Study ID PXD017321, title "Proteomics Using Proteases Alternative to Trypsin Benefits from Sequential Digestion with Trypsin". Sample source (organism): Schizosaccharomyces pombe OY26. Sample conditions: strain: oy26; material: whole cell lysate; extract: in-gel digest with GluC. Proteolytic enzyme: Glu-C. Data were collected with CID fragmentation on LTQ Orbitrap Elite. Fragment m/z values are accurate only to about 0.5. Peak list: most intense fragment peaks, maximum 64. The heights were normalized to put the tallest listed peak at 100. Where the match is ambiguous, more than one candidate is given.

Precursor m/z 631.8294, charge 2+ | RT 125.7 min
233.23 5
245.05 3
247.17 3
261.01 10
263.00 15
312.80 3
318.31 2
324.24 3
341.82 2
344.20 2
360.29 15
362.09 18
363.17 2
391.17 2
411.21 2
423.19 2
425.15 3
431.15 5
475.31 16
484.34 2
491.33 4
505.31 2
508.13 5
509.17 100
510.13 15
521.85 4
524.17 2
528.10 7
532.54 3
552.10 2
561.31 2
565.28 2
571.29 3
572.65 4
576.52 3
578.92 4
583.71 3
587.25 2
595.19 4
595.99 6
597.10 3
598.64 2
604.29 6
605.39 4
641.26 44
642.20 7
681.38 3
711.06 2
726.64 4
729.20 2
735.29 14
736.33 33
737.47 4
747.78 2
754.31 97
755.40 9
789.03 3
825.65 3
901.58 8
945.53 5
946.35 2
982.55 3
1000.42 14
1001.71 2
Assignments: y2 +DE (263.00); y3 +V (362.09); y4 +F (509.17); y6 +IL (735.29); y8 +PI (945.53); b5 (528.10); b6 +I (641.26); b7 +L (754.31); b8 +F (901.58); b9 +V (1000.42); y2-H2O (245.05); y5-H2O (604.29); b7-H2O (736.33); b9-H2O (982.55); y3 isotope (363.17); b6 isotope (642.20); b7-H2O isotope (737.47); b7 isotope (755.40); y8 isotope (946.35)
Plausible peptides: {"SETPIILFVDE": 0.99}
Modifications: none | Elemental formula: C58H91N11O20 | Error: +0.0 ppm | Intensity explained: 69% | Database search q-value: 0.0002 | Protein: Heat shock protein 104 (hsp104, O94641) | Protein positions: 272-282